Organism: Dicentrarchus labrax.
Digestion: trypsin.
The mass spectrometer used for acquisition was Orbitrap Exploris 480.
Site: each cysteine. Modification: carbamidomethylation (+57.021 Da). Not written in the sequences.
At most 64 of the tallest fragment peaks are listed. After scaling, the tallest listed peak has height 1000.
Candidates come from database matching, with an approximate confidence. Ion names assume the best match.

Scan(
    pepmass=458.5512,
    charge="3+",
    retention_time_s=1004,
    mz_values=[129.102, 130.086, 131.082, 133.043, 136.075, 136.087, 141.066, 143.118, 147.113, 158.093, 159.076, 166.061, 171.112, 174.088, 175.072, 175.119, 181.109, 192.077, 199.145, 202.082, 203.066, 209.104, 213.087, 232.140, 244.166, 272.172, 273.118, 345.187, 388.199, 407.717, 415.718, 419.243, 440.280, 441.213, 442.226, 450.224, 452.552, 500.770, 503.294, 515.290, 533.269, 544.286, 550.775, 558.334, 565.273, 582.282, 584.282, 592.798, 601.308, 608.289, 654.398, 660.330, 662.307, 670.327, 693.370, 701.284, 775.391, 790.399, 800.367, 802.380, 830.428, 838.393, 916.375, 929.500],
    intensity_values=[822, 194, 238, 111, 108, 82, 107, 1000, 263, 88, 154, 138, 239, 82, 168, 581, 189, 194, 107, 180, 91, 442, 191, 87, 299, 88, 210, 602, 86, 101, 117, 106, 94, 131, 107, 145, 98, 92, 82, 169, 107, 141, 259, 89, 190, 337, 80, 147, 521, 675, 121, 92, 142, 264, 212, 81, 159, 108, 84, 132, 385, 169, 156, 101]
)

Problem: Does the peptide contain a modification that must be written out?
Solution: Yes, namely oxidation on P12.

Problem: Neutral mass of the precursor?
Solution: The neutral mass is 1372.632 Da, from (m/z − 1.00728) × 3.

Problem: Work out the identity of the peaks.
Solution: y1+ at 175.119, y2+ at 232.140, y3+ at 345.187, y5+ at 515.290, y11++ at 550.775, y12++ at 608.289, b2+ at 159.076, b10+ at 916.375, y1-NH3+ at 158.093, b2-H2O+ at 141.066, a2+ at 131.082, prec-H2O+++ at 452.552

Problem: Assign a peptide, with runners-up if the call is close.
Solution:
#1 GTDGRAGEDGIP[Oxidation]GR	fairly confident, 90%

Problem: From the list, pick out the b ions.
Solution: b2 and b10.